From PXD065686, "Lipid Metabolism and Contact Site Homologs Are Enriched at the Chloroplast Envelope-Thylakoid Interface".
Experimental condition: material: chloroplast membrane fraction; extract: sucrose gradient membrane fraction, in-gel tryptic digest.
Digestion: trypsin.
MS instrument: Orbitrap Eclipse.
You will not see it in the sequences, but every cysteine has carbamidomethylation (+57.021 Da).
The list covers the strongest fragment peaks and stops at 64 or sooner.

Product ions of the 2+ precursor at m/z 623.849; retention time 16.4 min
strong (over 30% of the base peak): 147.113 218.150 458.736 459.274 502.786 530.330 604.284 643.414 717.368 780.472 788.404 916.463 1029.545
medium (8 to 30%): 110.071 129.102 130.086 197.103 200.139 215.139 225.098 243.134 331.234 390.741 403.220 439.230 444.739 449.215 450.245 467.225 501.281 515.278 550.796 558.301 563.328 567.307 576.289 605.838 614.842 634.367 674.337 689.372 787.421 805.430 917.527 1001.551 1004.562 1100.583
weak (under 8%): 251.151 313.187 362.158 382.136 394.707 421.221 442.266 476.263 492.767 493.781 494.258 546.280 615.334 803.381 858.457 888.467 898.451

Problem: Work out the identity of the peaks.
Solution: 110.071 (imm H) | 129.102 (y1-H2O) | 130.086 (y1-NH3) | 147.113 (y1) | 197.103 (SH-CO internal) | 200.139 (y2-H2O) | 215.139 (a2) | 218.150 (y2) | 225.098 (SH internal) | 243.134 (b2) | 251.151 (HL internal) | 313.187 (LAQ internal) | 331.234 (y3) | 362.158 (SHH internal) | 390.741 (y7^2) | 394.707 (b7^2) | 439.230 (a4) | 442.266 (y4-NH3) | 449.215 (b4-H2O) | 450.245 (HLAQ internal) | 458.736 (b8^2) | 459.274 (y8^2) | 467.225 (b4) | 493.781 (y9-H2O^2) | 502.786 (y9^2) | 515.278 (b9^2) | 530.330 (y5) | 550.796 (b10^2) | 558.301 (y10-H2O^2) | 567.307 (y10^2) | 576.289 (a5) | 604.284 (b5) | 614.842 (p-H2O^2) | 615.334 (p-NH3^2) | 643.414 (y6) | 689.372 (a6) | 717.368 (b6) | 780.472 (y7) | 788.404 (b7) | 888.467 (a8) | 898.451 (b8-H2O) | 916.463 (b8) | 917.527 (y8) | 1001.551 (a9) | 1004.562 (y9) | 1029.545 (b9) | 1100.583 (b10)

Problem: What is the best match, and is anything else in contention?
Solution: LESHHLAQIAK
Confidence: 0.99
Runners-up: none close

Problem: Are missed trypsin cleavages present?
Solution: No missed sites.

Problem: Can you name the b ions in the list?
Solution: b2, b4, b5, b6, b7, b8, b9 and b10.

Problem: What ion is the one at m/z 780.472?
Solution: You are looking at y7 at m/z 780.472, which corresponds to the last 7 residues (HLAQIAK), charge 1+.

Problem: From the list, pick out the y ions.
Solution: y1, y2, y3, y5, y6, y7, y8, y9 and y10.